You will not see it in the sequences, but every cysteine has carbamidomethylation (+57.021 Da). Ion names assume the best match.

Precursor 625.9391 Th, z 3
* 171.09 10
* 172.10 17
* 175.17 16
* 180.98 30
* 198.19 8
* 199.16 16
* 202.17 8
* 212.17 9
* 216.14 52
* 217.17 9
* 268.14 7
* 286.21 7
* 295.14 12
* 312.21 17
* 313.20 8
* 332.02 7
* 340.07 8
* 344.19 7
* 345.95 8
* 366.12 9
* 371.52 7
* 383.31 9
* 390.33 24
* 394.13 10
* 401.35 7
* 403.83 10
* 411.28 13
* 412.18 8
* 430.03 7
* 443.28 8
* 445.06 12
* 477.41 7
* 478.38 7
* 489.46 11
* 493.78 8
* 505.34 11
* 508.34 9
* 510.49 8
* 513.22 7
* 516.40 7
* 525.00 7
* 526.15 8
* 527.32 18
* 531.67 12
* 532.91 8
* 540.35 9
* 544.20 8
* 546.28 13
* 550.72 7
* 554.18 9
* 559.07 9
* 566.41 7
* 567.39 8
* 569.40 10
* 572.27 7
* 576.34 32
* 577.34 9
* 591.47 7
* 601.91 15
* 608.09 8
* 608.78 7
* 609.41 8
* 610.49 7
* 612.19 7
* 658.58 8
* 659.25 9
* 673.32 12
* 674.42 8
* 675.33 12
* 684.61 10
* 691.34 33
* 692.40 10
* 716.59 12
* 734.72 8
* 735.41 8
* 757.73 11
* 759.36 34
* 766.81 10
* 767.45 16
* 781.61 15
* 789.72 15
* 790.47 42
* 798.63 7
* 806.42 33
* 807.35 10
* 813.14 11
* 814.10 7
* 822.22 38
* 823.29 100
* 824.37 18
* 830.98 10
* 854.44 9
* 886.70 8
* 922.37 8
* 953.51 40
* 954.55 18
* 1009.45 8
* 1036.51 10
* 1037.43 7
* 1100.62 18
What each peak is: {"175.17": "y(1) +R", "390.33": "y(3) +SK", "489.46": "y(4) +V", "576.34": "y(5) +S", "691.34": "y(6) +D", "806.42": "y(7) +D", "403.83": "y(7)^2", "953.51": "y(8) +F", "477.41": "y(8)^2", "1100.62": "y(9) +M[Oxidation]", "550.72": "y(9)^2", "716.59": "y(12)^2 +DDT", "766.81": "y(13)^2 +T", "830.98": "y(14)^2 +Q", "216.14": "b(2) +SQ", "344.19": "b(3) +Q", "675.33": "b(6) +TDD", "286.21": "y(2)-17", "198.19": "b(2)-18", "759.36": "b(7)-17", "577.34": "y(5) iso1", "692.40": "y(6) iso1", "807.35": "y(7) iso1", "954.55": "y(8) iso1"}
Best match: SQQTDDTM[Oxidation]FDDSVSKR, secure
PTMs: oxidation on M8
Molecular formula: C74H118N22O33S
Mass error: +0.1 ppm
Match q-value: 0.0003
Measured neutral mass: 1874.795 Da

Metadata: The sample was prepared from Arabidopsis thaliana. Experimental condition: treatment: CLE45 peptide; material: seedlings; dose: 20 nM; time: 2 h treatment; extract: anti-GFP immunoprecipitate, MAKR5 gel band 60-100 kDa. Digestion: trypsin. For these measurements the instrument was Orbitrap Fusion. Low-resolution MS/MS; allow 0.5 m/z on fragment masses.